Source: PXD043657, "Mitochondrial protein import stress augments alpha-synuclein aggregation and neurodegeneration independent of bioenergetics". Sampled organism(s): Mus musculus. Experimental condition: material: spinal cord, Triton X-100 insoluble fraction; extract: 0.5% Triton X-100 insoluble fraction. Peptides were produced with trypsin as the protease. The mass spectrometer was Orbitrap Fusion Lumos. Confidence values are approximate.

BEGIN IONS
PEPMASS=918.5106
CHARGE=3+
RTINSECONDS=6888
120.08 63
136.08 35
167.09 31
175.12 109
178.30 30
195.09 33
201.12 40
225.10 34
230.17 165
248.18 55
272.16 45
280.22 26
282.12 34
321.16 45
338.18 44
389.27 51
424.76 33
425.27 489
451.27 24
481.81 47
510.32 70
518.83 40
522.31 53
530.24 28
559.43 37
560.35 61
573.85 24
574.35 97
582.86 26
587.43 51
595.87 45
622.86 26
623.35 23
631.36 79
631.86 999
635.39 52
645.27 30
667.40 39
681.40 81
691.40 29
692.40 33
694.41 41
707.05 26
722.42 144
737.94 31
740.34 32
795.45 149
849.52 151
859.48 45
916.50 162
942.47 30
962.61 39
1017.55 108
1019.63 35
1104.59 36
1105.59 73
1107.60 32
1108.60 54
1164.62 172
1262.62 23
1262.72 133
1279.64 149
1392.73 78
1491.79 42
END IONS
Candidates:
- (tmt)-K(tmt)FDLGQDVIDFTGHSLALYR [0.99]
PTMs: a TMT 6/10/11-plex tag on the N-terminus and a TMT 6/10/11-plex tag on K1 | Theoretical neutral mass: 2752.4954 Da | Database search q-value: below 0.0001 | Organism: Mus musculus
Peaks accounted for:
| m/z | ion |
|---|---|
| 120.08 | F immonium |
| 136.08 | Y immonium |
| 167.09 | int GH-CO |
| 175.12 | y1 |
| 195.09 | int GH |
| 201.12 | int SL |
| 225.10 | int HS |
| 230.17 | tag ion |
| 272.16 | int SLA |
| 282.12 | int GHS |
| 321.16 | y2-NH3 |
| 338.18 | y2 |
| 425.27 | b3++ |
| 451.27 | y3 |
| 481.81 | b4++ |
| 510.32 | b5++ |
| 522.31 | y4 |
| 559.43 | a1 |
| 574.35 | b6++ |
| 587.43 | b1 |
| 622.86 | b7-H2O++ |
| 623.35 | b7-NH3++ |
| 631.86 | b7++ |
| 635.39 | y5 |
| 681.40 | b8++ |
| 722.42 | y6 |
| 737.94 | b9++ |
| 795.45 | b10++ |
| 849.52 | b3 |
| 859.48 | y7 |
| 916.50 | y8 |
| 962.61 | b4 |
| 1017.55 | y9 |
| 1019.63 | b5 |
| 1107.60 | b16-H2O++ |
| 1164.62 | y10 |
| 1262.62 | y11-NH3 |
| 1262.72 | b7 |
| 1279.64 | y11 |
| 1392.73 | y12 |
| 1491.79 | y13 |